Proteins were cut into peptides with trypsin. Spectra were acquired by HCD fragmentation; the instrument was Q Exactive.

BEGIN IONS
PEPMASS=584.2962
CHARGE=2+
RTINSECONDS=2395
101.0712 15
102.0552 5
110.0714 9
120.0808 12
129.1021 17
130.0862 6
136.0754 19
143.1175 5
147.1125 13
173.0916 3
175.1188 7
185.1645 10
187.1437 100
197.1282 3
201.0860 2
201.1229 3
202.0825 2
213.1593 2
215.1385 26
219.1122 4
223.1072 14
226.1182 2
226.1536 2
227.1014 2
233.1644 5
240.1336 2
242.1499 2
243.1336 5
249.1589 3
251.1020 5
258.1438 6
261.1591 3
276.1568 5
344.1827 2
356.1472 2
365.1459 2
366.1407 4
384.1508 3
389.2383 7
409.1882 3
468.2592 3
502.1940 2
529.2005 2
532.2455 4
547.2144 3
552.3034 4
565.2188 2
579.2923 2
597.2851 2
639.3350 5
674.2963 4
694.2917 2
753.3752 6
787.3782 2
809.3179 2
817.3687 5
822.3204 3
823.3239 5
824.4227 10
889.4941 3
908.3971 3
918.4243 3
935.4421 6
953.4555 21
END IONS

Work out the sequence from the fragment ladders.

A neutral mass of 1166.578 Da follows from the precursor at m/z 584.2962 with charge 2+.

Reading from the C-terminal end, the y series starts at water plus a proton (19.018):
y1 147.1125: +128.0947 = K
y2 276.1568: +129.0443 = E
y3 389.2383: +113.0815 = L/I
y4 552.3034: +163.0651 = Y
y5 639.3350: +87.0316 = S
y6 753.3752: +114.0402 = N
y7 824.4227: +71.0475 = A
y8 953.4555: +129.0328 = E
Difference between MH+ and the last y ion: 214.13 = a gap that could be L/I + T

In the b series, reading runs from the N-terminus and begins at a proton (1.007):
b2 215.1385: +214.1312 = a gap that could be L/I + T
b3 344.1827: +129.0442 = E

From these steps alone: {214.1312}EANSYLEK. L stands for leucine or isoleucine, which have the same mass.

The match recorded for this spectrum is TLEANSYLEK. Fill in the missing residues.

Gap 214.1312 -> TL (214.132)
Calculated mass 1166.582 Da; observed 1166.578 Da.

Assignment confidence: firm, 99%
Explained peaks: immonium E (102.0552) | y1-H2O (129.1021) | y1-NH3 (130.0862) | immonium Y (136.0754) | y1 (147.1125) | internal EA-CO (173.0916) | a2 (187.1437) | b2-H2O (197.1282) | internal EA (201.0860) | internal NS (202.0825) | b2 (215.1385) | internal SY-CO (223.1072) | internal LE (243.1336) | internal SY (251.1020) | y2-H2O (258.1438) | y2 (276.1568) | b3 (344.1827) | internal NSY (365.1459) | y3 (389.2383) | y4 (552.3034) | y5 (639.3350) | y6 (753.3752) | y7 (824.4227) | y8-H2O (935.4421) | y8 (953.4555)